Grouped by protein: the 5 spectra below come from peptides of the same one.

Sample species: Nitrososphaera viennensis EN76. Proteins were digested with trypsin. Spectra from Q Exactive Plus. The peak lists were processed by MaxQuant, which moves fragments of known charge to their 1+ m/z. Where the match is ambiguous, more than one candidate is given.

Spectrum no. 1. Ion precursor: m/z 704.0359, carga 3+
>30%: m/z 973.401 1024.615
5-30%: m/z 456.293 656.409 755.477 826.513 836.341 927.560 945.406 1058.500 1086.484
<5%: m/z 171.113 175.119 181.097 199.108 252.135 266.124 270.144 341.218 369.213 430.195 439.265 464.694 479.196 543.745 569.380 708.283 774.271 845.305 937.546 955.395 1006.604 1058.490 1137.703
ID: KADDYDAGHIPTAVSLPLAR [almost certain, 99%]
Peak labels: 175.12 -> y1; 456.29 -> y4; 569.38 -> y5; 656.41 -> y6; 755.48 -> y7; 826.51 -> y8; 927.56 -> y9; 1024.62 -> y10; 1137.70 -> y11; 430.20 -> b4; 708.28 -> b6; 836.34 -> b8; 973.40 -> b9; 1086.48 -> b10; 543.75 -> b10++; 439.27 -> y4-NH3; 1006.60 -> y10-H2O; 955.40 -> b9-H2O; 945.41 -> a9; 1058.49 -> a10; 171.11 -> AV internal; 181.10 -> PT-H2O internal; 199.11 -> PT internal; 252.14 -> PTA-H2O internal; 266.12 -> AGH internal; 270.14 -> PTA internal; 369.21 -> PTAV internal

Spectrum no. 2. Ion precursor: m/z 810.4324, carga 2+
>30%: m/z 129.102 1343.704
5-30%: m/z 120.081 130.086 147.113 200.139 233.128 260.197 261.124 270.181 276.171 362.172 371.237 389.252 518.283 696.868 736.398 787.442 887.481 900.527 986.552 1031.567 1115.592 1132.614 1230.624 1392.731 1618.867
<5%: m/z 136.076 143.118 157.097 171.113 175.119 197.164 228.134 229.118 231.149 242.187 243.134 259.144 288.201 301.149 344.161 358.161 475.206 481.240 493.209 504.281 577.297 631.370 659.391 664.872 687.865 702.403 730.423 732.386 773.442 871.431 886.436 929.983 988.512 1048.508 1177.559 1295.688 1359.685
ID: NIPYTMLGANGSILR [almost certain, 99%]
Peak labels: 175.12 -> y1; 288.20 -> y2; 730.42 -> y7; 787.44 -> y8; 900.53 -> y9; 1031.57 -> y10; 1132.61 -> y11; 1295.69 -> y12; 1392.73 -> y13; 696.87 -> y13++; 228.13 -> b2; 1115.59 -> y11-NH3; 687.87 -> y13-H2O++; 200.14 -> a2; 344.16 -> PYT-H2O internal; 362.17 -> PYT internal; 493.21 -> PYTM internal; 136.08 -> immonium Y
Further peaks fit a co-eluting peptide: FKLDEVNAALEELK (2+, m/z 809.94): 147.11 -> y1; 260.20 -> y2; 276.17 -> b2; 389.25 -> b3; 504.28 -> b4; 518.28 -> y4; 631.37 -> y5; 702.40 -> y6; 773.44 -> y7; 887.48 -> y8; 986.55 -> y9; 988.51 -> b9; 1230.62 -> y11; 1343.70 -> y12; 1359.69 -> b12

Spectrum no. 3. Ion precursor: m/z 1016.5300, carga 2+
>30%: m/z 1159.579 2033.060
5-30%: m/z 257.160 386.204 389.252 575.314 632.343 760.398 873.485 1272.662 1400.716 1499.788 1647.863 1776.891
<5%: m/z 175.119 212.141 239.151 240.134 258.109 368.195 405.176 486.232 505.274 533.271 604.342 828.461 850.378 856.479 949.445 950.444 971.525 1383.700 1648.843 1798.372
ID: KQEFVQLPIVC[Carbamidomethyl]DADTLR [almost certain, 99%]
Peak labels: 175.12 -> y1; 389.25 -> y3; 575.31 -> y5; 850.38 -> y7; 949.45 -> y8; 1159.58 -> y10; 1272.66 -> y11; 1400.72 -> y12; 1499.79 -> y13; 257.16 -> b2; 386.20 -> b3; 533.27 -> b4; 632.34 -> b5; 760.40 -> b6; 873.49 -> b7; 1383.70 -> y12-NH3; 239.15 -> b2-H2O; 240.13 -> b2-NH3; 368.20 -> b3-H2O; 505.27 -> a4; 604.34 -> a5; 258.11 -> QE internal; 405.18 -> QEF internal

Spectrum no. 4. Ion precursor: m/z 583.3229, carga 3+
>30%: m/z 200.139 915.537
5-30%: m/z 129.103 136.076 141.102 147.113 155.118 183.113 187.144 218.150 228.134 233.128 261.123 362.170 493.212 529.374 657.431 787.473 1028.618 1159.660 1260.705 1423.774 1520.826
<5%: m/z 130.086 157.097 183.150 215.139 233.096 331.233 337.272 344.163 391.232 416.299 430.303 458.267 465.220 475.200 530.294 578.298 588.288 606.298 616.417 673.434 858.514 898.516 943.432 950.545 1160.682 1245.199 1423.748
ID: NIPYTMLGANGSILRK [almost certain, 99%]
Peak labels: 147.11 -> y1; 416.30 -> y3; 529.37 -> y4; 616.42 -> y5; 673.43 -> y6; 787.47 -> y7; 858.51 -> y8; 915.54 -> y9; 458.27 -> y9++; 1028.62 -> y10; 1159.66 -> y11; 1260.71 -> y12; 1423.77 -> y13; 1520.83 -> y14; 228.13 -> b2; 129.10 -> y1-H2O; 130.09 -> y1-NH3; 898.52 -> y9-NH3; 200.14 -> a2; 233.10 -> TM internal; 233.13 -> PY-CO internal; 261.12 -> PY internal; 362.17 -> PYT internal; 493.21 -> PYTM internal; 606.30 -> PYTML internal; 136.08 -> immonium Y

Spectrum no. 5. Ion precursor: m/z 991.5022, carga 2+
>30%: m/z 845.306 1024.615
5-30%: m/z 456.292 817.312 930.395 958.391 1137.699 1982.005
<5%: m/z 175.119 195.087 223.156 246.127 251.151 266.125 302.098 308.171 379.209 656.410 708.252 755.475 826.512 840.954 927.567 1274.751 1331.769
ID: ADDYDAGHIPTAVSLPLAR [almost certain, 99%]
Peak labels: 175.12 -> y1; 456.29 -> y4; 656.41 -> y6; 755.48 -> y7; 826.51 -> y8; 927.57 -> y9; 1024.62 -> y10; 1137.70 -> y11; 1274.75 -> y12; 1331.77 -> y13; 840.95 -> y16++; 302.10 -> b3; 708.25 -> b7; 845.31 -> b8; 958.39 -> b9; 817.31 -> a8; 930.40 -> a9; 1982.01 -> precursor; 195.09 -> GH internal; 223.16 -> HI-CO internal; 251.15 -> HI internal; 266.13 -> AGH internal; 308.17 -> GHI internal; 379.21 -> AGHI internal

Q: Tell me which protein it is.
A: Putative rhodanese sulfurtransferase (NVIE_025130, A0A060HUL3).

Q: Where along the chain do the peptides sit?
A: KQEFVQLPIVCDADTLR (40-56), KADDYDAGHIPTAVSLPLAR (71-90), ADDYDAGHIPTAVSLPLAR (72-90), NIPYTMLGANGSILR (215-229), NIPYTMLGANGSILRK (215-230).

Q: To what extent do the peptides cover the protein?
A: 53/306 residues (17%).